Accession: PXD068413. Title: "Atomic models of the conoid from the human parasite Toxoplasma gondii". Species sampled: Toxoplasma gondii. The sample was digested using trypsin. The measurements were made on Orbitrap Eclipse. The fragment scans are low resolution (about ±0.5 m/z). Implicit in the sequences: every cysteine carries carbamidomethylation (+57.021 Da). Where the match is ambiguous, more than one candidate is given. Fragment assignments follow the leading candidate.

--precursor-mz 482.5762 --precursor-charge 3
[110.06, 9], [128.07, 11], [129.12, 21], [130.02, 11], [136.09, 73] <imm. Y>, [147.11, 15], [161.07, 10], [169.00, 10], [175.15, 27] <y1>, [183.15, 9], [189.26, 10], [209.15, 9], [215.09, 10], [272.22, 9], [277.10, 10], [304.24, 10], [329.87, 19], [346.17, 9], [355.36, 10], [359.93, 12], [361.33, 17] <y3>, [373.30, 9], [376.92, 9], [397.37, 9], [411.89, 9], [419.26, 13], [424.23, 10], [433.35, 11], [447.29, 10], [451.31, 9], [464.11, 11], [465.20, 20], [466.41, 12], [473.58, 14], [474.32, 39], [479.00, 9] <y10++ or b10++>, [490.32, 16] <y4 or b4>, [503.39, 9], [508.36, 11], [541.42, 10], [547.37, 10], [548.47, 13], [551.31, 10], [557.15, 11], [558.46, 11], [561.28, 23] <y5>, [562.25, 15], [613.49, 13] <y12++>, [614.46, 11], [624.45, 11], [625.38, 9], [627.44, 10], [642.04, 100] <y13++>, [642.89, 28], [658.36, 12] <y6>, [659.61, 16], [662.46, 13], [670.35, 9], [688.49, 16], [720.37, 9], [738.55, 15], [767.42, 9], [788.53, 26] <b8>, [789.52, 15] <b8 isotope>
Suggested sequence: YGIRPGSGPAEEGR, confident
Modified residues: none | Elemental formula: C61H96N20O21 | Error: +0.6 ppm | Intensity explained: 34% | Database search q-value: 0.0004 | Protein's organism: Toxoplasma gondii | Precursor neutral mass: 1444.707 Da | Order taken from the database: I3-G8, A10-E11, E12-G13